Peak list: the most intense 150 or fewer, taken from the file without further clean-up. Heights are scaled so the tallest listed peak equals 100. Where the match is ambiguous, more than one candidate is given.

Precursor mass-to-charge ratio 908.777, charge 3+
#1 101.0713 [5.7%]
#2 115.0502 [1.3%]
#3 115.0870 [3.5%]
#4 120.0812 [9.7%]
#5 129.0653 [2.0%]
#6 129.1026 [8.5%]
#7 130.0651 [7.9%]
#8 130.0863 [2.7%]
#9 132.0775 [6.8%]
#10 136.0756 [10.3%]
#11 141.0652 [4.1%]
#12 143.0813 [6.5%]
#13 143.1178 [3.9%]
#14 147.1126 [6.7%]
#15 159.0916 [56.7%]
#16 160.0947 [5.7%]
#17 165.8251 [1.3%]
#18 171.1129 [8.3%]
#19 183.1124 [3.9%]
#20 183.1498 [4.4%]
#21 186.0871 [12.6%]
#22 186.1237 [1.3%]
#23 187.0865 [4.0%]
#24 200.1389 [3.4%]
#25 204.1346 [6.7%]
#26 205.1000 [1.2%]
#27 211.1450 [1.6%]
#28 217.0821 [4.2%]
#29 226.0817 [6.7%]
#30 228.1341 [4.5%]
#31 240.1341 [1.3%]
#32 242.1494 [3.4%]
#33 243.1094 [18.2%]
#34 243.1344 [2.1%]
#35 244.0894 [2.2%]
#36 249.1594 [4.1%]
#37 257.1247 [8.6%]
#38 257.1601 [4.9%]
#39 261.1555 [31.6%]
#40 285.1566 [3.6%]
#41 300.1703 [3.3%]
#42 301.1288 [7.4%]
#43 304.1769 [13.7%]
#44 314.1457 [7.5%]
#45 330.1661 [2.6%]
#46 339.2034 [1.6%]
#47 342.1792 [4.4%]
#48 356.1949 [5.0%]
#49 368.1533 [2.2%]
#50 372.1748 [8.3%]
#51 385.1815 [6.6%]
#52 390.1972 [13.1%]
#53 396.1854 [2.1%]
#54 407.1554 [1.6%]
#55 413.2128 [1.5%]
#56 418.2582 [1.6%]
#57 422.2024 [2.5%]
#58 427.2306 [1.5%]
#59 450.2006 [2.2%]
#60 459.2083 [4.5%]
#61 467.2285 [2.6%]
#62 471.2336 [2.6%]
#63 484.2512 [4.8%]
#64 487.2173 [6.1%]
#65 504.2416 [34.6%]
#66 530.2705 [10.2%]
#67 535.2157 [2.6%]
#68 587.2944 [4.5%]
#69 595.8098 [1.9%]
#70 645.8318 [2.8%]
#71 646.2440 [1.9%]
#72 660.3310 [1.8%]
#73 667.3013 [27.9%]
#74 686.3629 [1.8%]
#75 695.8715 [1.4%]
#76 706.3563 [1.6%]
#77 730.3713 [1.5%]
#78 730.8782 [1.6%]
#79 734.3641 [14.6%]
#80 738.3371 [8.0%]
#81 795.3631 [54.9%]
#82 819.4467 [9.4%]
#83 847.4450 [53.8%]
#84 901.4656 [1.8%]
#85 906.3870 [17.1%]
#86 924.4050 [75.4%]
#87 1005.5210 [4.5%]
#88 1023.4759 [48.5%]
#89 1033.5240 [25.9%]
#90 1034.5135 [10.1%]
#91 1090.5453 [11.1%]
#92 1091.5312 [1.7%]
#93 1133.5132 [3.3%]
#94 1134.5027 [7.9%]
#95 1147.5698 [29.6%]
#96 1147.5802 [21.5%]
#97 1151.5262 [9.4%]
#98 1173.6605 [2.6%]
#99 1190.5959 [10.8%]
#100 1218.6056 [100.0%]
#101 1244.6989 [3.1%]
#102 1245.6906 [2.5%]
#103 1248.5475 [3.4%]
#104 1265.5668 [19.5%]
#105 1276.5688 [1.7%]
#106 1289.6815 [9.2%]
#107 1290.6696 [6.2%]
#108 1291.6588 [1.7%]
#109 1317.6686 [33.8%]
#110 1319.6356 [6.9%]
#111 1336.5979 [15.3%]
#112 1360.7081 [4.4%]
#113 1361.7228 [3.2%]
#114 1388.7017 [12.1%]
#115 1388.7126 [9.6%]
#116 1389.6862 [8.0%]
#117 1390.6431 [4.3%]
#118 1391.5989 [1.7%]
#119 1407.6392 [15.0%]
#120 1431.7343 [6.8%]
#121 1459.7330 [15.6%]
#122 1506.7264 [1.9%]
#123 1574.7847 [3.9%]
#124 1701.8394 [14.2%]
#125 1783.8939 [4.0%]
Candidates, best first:
- RFPEGFLWGGAVAANQVEGAYNEGGK [99%]
PTMs: none | Elemental formula: C123H178N34O37 | Theoretical neutral mass: 2723.3092 Da | Bonds covered: 23 of 25 | Protein match: Aryl-phospho-beta-D-glucosidase BglH (bglH, P40740) | Residues: 7-32 | Residues the ladder does not order: R1-F2, P3-E4
What each peak is: 101.0713 -> imm Q; 115.0502 -> int. GG; 115.0870 -> int. AA-28; 120.0812 -> imm F; 129.0653 -> int. GA; 129.1026 -> y1-18; 130.0863 -> y1-17; 136.0756 -> imm Y; 143.0813 -> int. AA; 143.1178 -> int. AV-28; 147.1126 -> y1; 159.0916 -> imm W; 160.0947 -> imm W 13C; 171.1129 -> int. AV; 186.0871 -> int. AN; 186.1237 -> y2-18; 187.0865 -> y4-17^2; 200.1389 -> int. QV-28; 204.1346 -> y2; 228.1341 -> int. QV; 242.1494 -> int. AVA; 243.1094 -> int. NQ; 257.1247 -> b4-17^2; 261.1555 -> y3; 285.1566 -> int. GGAV; 300.1703 -> int. LW; 301.1288 -> int. WGG; 304.1769 -> b2; 314.1457 -> int. ANQ; 342.1792 -> int. NQV; 356.1949 -> int. VAAN; 385.1815 -> int. AANQ; 390.1972 -> y4; 407.1554 -> int. YNE; 413.2128 -> int. ANQV; 487.2173 -> y5-17; 504.2416 -> y5; 530.2705 -> b4; 587.2944 -> b5; 667.3013 -> y6; 730.3713 -> b14^2; 730.8782 -> b14^2 13C; 734.3641 -> b6; 738.3371 -> y7; 795.3631 -> y8; 819.4467 -> a7; 847.4450 -> b7; 906.3870 -> y9-18; 924.4050 -> y9; 1023.4759 -> y10; 1033.5240 -> b8; 1090.5453 -> b9; 1133.5132 -> y11-18; 1134.5027 -> y11-17; 1147.5698 -> b10; 1151.5262 -> y11; 1218.6056 -> b11; 1248.5475 -> y12-17; 1265.5668 -> y12; 1289.6815 -> a12; 1317.6686 -> b12; 1336.5979 -> y13; 1360.7081 -> a13; 1361.7228 -> a13 13C; 1388.7126 -> b13; 1390.6431 -> y14-17; 1407.6392 -> y14; 1459.7330 -> b14; 1506.7264 -> y15; 1701.8394 -> b16; 1783.8939 -> b17-17

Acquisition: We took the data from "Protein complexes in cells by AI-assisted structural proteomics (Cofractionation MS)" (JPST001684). Organism: Bacillus subtilis subsp. subtilis str. 168. Recorded for this sample: strain: 168. Protein cleavage by trypsin. The peptides were measured on Q Exactive.